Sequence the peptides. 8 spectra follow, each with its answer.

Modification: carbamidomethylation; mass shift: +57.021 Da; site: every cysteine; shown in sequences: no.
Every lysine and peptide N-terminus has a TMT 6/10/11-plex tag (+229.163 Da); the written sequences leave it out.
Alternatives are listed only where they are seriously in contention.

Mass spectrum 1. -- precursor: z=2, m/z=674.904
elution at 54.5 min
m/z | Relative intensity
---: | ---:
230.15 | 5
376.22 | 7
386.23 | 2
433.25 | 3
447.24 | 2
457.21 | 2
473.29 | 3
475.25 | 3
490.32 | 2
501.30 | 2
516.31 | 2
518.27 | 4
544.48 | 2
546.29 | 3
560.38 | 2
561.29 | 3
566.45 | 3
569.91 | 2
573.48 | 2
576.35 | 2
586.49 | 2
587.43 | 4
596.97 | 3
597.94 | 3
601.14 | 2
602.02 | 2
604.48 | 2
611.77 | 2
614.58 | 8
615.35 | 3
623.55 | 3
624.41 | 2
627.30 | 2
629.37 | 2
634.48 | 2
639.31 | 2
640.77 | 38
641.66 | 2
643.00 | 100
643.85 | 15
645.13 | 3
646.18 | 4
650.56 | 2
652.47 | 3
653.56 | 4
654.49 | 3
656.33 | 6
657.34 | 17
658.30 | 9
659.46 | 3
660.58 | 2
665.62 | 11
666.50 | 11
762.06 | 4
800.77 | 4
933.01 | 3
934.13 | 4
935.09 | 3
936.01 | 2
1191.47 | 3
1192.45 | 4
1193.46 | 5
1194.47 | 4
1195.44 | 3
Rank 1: VGSAMINAK (90%)
Elemental formula: C53[13C]8H107N13[15N]2O16S | Share of listed intensity explained: 12% | Bond coverage: 5 of 8 | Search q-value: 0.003 | Source protein: Coagulation factor XIII A chain (F13A1, F1MW44) | Order not shown by the fragments: V1-G2, A4-I6
Identified fragments: y1 = 376.22, y2 = 447.24, y3 = 561.29, b2 = 386.23, b3 = 473.29, b5-H2O or y4-NH3 = 657.34, prec-H2O++ = 665.62

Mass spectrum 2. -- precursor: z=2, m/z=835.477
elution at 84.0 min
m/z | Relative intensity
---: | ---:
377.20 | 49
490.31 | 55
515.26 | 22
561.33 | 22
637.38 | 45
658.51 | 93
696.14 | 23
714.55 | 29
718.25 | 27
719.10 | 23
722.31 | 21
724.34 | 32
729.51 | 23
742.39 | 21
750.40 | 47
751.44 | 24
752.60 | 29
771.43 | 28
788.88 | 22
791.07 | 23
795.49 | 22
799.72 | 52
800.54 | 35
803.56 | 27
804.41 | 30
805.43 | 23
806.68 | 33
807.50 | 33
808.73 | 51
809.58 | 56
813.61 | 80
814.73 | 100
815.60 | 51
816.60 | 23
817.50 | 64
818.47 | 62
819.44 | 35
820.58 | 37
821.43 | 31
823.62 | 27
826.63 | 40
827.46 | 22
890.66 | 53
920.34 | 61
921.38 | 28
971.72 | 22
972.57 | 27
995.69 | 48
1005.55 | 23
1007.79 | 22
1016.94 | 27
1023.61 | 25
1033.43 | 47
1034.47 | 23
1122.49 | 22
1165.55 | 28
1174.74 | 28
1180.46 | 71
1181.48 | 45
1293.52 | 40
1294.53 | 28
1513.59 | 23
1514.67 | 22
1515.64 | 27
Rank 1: FIFLTTAVTNSAR (99%)
Elemental formula: C74[13C]4H125N18[15N]O21 | Share of listed intensity explained: 31% | Bond coverage: 7 of 12 | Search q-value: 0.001 | Order not shown by the fragments: T9-R13
Identified fragments: y7 = 718.25, y9 = 920.34, y10 = 1033.43, y11 = 1180.46, y12 = 1293.52, b1 = 377.20, b2 = 490.31, b3 = 637.38, b4 = 750.40, b7 = 1023.61, b8 = 1122.49, b7-H2O = 1005.55, a4 = 722.31, prec-H2O++ = 826.63, b4 iso1 = 751.44, y9 iso1 = 921.38, y10 iso1 = 1034.47, y11 iso1 = 1181.48, y12 iso1 = 1294.53

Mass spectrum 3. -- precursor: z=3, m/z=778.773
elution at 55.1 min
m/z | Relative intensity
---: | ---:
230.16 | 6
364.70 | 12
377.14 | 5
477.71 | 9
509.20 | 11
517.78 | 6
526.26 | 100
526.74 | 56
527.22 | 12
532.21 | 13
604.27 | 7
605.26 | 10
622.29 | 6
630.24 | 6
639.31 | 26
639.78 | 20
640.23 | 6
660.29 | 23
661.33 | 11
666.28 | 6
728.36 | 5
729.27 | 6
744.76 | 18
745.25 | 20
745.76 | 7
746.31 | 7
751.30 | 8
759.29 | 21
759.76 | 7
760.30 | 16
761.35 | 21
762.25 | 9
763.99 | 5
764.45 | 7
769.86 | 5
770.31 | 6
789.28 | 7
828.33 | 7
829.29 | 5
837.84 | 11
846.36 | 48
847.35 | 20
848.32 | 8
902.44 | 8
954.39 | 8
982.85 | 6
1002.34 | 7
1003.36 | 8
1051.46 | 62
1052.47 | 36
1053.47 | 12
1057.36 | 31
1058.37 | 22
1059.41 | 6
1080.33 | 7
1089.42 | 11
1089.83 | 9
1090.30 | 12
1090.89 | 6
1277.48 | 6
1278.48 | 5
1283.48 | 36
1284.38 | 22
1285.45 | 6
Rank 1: TSLEVSPNPEPPEKPVR (99%)
Elemental formula: C98[13C]8H174N24[15N]2O32 | Share of listed intensity explained: 54% | Bond coverage: 9 of 16 | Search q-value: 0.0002 | Source protein: Bridging integrator 2 (BIN2, Q9UBW5) | Order not shown by the fragments: S2-L3, P7-N8, P9-E10, P12-E13, K14-R17
Identified fragments: y4 = 728.36, y4++ = 364.70, y6 = 954.39, y6++ = 477.71, y7 = 1051.46, y7++ = 526.74, y9 = 1277.48, y9++ = 639.31, y11++ = 745.25, y13++ = 837.84, y14++ = 902.44, y16++ = 1002.34, b4 = 660.29, b5 = 759.29, b6 = 846.36, b8 = 1057.36, b10 = 1283.48, y9-H2O++ = 630.24, b6-H2O = 828.33, b4 iso1 = 661.33, b6 iso1 = 847.35, y7 iso1 = 1052.47, b8 iso1 = 1058.37, y9 iso1 = 1278.48, b10 iso1 = 1284.38

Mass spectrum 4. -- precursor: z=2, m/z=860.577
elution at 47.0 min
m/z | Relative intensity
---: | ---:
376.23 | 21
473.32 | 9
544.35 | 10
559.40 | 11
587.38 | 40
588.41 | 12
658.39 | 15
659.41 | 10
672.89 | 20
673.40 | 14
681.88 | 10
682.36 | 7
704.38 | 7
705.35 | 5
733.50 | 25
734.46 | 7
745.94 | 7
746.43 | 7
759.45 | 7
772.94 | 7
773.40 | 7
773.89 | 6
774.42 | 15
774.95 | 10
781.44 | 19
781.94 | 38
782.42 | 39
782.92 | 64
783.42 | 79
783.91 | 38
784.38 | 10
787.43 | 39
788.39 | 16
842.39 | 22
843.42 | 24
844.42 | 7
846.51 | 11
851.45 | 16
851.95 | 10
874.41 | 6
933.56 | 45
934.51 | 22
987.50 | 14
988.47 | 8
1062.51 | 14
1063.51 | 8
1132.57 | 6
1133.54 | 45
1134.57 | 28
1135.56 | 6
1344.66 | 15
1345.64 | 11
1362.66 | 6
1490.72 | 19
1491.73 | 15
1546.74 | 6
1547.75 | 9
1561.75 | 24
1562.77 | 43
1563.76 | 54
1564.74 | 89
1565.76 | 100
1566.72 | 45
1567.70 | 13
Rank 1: KAESLKK (99%)
Elemental formula: C67[13C]16H146N14[15N]4O19 | Share of listed intensity explained: 31% | Bond coverage: 6 of 6 | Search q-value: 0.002 | Order not shown by the fragments: none
Identified fragments: y1 = 376.23, y2 = 733.50, y3 = 846.51, y4 = 933.56, y5 = 1062.51, y6 = 1133.54, b1 = 587.38, b2 = 658.39, b3 = 787.43, b4 = 874.41, b5 = 987.50, b6++ = 672.89, a1 = 559.40, a3 = 759.45, prec-H2O++ = 851.45, b1 iso1 = 588.41, y2 iso1 = 734.46, b3 iso1 = 788.39, y4 iso1 = 934.51, b5 iso1 = 988.47, y5 iso1 = 1063.51, y6 iso1 = 1134.57

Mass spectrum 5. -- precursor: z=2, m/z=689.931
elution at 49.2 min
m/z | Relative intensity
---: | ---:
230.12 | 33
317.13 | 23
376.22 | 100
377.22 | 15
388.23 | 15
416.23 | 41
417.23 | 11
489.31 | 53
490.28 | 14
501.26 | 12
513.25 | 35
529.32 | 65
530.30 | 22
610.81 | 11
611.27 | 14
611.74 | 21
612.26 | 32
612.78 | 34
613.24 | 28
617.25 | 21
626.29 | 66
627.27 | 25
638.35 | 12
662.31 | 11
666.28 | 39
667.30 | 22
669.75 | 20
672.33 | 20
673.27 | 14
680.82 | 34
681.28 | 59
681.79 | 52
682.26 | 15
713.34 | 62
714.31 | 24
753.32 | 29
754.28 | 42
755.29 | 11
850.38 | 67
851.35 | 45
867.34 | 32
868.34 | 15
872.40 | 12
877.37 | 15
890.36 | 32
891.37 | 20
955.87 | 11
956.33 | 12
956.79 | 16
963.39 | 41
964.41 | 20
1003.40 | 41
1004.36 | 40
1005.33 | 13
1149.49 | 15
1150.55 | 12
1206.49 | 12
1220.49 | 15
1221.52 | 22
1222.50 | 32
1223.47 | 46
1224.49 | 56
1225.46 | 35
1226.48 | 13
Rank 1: SVIHSHIK (99%)
Elemental formula: C57[13C]8H109N15[15N]2O15 | Share of listed intensity explained: 52% | Bond coverage: 7 of 7 | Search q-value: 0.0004 | Source protein: Gamma-interferon-inducible protein 16 (IFI16, Q16666) | Order not shown by the fragments: none
Identified fragments: y1 = 376.22, y2 = 489.31, y3 = 626.29, y4 = 713.34, y5 = 850.38, y6 = 963.39, b1 = 317.13, b2 = 416.23, b3 = 529.32, b4 = 666.28, b5 = 753.32, b6 = 890.36, b7 = 1003.40, b6-H2O = 872.40, a2 = 388.23, a3 = 501.26, a4 = 638.35, prec-H2O++ = 680.82, y1 iso1 = 377.22, b2 iso1 = 417.23, y2 iso1 = 490.28, b3 iso1 = 530.30, y3 iso1 = 627.27, b4 iso1 = 667.30, y4 iso1 = 714.31, y5 iso1 = 851.35, b6 iso1 = 891.37, y6 iso1 = 964.41

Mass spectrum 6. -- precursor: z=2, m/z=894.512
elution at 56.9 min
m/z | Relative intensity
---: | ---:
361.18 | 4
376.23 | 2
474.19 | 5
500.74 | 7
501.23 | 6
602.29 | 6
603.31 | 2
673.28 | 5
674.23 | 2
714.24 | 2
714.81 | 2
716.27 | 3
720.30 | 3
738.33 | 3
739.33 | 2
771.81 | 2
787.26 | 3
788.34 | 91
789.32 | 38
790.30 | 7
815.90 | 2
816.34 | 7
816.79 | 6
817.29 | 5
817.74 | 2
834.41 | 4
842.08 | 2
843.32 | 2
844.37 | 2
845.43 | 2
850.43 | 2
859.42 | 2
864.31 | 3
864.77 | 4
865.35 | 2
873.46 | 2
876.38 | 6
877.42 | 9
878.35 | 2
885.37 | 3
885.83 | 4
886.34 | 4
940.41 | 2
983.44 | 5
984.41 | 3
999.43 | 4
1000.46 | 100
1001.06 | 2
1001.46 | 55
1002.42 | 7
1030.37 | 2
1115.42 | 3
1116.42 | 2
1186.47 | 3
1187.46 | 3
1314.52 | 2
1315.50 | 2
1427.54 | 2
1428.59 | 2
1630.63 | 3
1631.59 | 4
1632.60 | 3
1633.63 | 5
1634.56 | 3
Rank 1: MLQADPNKVSAR (99%)
Elemental formula: C71[13C]8H136N20[15N]2O22S | Share of listed intensity explained: 57% | Bond coverage: 7 of 11 | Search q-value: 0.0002 | Order not shown by the fragments: K8-R12
Identified fragments: y7 = 1000.46, y7++ = 500.74, b1 = 361.18, b2 = 474.19, b3 = 602.29, b4 = 673.28, b5 = 788.34, b6 = 885.37, b7 = 999.43, y7-NH3 = 983.44, b3 iso1 = 603.31, b4 iso1 = 674.23, b5 iso1 = 789.32, y7-NH3 iso1 = 984.41

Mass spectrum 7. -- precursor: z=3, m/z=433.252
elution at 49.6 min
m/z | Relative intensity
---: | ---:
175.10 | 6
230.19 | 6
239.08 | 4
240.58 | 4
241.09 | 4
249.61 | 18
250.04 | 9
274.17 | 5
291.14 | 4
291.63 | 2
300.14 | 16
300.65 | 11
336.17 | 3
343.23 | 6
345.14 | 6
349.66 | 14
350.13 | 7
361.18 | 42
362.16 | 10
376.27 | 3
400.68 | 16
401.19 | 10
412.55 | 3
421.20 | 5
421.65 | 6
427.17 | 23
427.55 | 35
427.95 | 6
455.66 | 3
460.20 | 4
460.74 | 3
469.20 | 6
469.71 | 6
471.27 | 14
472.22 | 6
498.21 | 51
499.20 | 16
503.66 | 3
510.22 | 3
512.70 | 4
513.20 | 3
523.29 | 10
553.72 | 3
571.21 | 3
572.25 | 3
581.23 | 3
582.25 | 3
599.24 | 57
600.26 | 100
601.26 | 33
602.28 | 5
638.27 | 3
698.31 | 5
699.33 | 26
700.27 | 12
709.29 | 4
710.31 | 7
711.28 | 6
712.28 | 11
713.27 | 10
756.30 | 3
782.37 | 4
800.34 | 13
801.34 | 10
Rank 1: LQEVTHSVR (99%)
Elemental formula: C53[13C]4H97N16[15N]O17 | Share of listed intensity explained: 69% | Bond coverage: 7 of 8 | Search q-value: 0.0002 | Source protein: Integrin beta-7 (ITGB7, P26010) | Order not shown by the fragments: L1-Q2
Identified fragments: y1 = 175.10, y2 = 274.17, y3 = 361.18, y4 = 498.21, y4++ = 249.61, y5 = 599.24, y5++ = 300.14, y6 = 698.31, y6++ = 349.66, b2 = 471.27, b3 = 600.26, b4 = 699.33, b5 = 800.34, b5++ = 400.68, b7++ = 512.70, b5-H2O = 782.37, a3 = 572.25, prec-H2O+++ = 427.55, y3 iso1 = 362.16, b2 iso1 = 472.22, y4 iso1 = 499.20, b3 iso1 = 601.26, b4 iso1 = 700.27

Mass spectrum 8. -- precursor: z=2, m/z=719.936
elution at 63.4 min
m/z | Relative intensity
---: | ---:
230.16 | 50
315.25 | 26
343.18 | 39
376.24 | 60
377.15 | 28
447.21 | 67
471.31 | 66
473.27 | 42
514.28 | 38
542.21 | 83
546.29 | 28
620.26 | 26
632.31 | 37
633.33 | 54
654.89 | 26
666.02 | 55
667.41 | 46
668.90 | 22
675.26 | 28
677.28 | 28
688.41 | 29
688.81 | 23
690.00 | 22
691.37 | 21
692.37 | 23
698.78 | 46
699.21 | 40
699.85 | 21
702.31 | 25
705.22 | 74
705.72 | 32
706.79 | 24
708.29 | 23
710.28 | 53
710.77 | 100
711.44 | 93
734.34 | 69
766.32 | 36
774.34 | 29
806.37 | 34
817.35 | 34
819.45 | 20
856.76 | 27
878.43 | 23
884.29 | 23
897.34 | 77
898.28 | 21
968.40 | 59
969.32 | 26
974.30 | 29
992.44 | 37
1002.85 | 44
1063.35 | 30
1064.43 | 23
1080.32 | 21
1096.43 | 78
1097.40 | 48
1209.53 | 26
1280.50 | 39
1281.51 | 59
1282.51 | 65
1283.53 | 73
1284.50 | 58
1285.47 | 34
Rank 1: LQAYTSVAK (99%)
Elemental formula: C60[13C]8H113N13[15N]2O18 | Share of listed intensity explained: 46% | Bond coverage: 8 of 8 | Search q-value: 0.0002 | Order not shown by the fragments: none
Identified fragments: y1 = 376.24, y2 = 447.21, y3 = 546.29, y4 = 633.33, y5 = 734.34, y6 = 897.34, y7 = 968.40, y8 = 1096.43, b1 = 343.18, b2 = 471.31, b3 = 542.21, b4 = 705.22, b5 = 806.37, b7 = 992.44, b8 = 1063.35, b4-NH3 = 688.41, b7-H2O = 974.30, a1 = 315.25, a3 = 514.28, a4 = 677.28, prec-H2O++ = 710.77, y6 iso1 = 898.28, y7 iso1 = 969.32, b8 iso1 = 1064.43, y8 iso1 = 1097.40

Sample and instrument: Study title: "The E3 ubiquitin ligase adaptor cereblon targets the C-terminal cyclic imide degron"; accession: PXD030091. Organisms in this study: Homo sapiens and Bos taurus. The study maps C-terminal cyclic imide post-translational modifications in proteins and tests whether the E3 ligase adaptor cereblon recognises them as degrons. Proteomes of tissues (red blood cells, bovine lens) and human cell lines were profiled by TMT-labelled quantitative proteomics to see how cereblon regulates these modifications globally. Proteolysis was carried out with trypsin. Setup: Orbitrap Fusion Lumos, CID. The fragment scans are low resolution (about ±0.5 m/z).